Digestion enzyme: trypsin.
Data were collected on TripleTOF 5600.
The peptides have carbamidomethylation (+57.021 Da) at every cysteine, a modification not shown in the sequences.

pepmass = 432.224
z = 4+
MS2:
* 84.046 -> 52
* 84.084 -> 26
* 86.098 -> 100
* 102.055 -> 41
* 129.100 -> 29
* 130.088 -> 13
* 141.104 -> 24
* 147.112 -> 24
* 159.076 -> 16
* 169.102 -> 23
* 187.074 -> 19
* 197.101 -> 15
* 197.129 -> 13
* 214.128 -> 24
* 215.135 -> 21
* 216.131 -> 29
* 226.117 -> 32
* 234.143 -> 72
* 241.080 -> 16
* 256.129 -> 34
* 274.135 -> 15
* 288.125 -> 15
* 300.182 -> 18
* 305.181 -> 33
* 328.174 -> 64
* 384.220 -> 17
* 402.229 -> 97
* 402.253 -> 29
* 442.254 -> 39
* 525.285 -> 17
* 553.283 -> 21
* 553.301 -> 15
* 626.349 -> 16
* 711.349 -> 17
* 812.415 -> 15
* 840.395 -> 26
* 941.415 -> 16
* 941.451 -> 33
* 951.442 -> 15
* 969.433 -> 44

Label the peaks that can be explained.
147.112: y1+; 234.143: y2+; 305.181: y3+; 402.229: y4+; 214.128: b2+; 328.174: b3+; 553.283: b5+; 711.349: b7+; 840.395: b8+; 969.433: b9+; 129.100: y1-H2O+; 130.088: y1-NH3+; 216.131: y2-H2O+; 384.220: y4-H2O+; 626.349: y6-H2O+; 197.101: b2-NH3+; 525.285: a5+; 159.076: internal TG; 226.117: internal PQ; 256.129: internal PAS; 86.098: imm. L/I; 102.055: imm. E

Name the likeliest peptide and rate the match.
{"GRNPQTGEEIEIPASK": 0.99}

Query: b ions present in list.
b2, b3, b5, b7, b8 and b9.

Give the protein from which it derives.
DNA-binding protein HU 1 (hbs, P08821), residues 60 to 75.

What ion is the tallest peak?
The peak at m/z 86.098 belongs to imm. L/I, i.e. the immonium ion of leucine or isoleucine.